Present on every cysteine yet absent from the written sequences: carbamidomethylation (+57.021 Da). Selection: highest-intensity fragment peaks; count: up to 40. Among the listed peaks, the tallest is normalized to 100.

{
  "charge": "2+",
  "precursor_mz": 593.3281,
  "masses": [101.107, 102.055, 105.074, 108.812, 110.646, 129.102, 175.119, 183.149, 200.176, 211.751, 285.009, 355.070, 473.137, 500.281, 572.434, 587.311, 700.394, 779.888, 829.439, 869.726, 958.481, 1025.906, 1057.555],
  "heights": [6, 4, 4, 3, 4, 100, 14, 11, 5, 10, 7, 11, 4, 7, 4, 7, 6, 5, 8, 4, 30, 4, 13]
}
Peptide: KVEELSPVER (confidence 99%)
Molecular formula: C51H88N14O18
Calculated mass: 1184.6401 Da
Share of listed intensity explained: 37%
Bond coverage: 7 of 9
Source protein: Transcription antitermination protein NusB (nusB, Q0K7T8)
Neutral mass: 1184.642 Da
Fragment matches: 101.107 a1 | 102.055 imm. E | 175.119 y1 | 200.176 a2 | 500.281 y4 | 587.311 y5 | 700.394 y6 | 829.439 y7 | 958.481 y8 | 1057.555 y9

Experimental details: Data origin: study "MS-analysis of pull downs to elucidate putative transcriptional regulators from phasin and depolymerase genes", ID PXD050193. The specimen is from Cupriavidus necator H16. Recorded for this sample: strain: Re2058/pCB113 (derived from H16); material: promoter pull-down eluate from crude protein extract; medium: mineral salts medium with canola oil and urea; treatment: promoter DNA pull-down. Protease for the digest: trypsin. The instrument in this experiment was Q Exactive HF. The peak lists were processed by MaxQuant, which moves fragments of known charge to their 1+ m/z.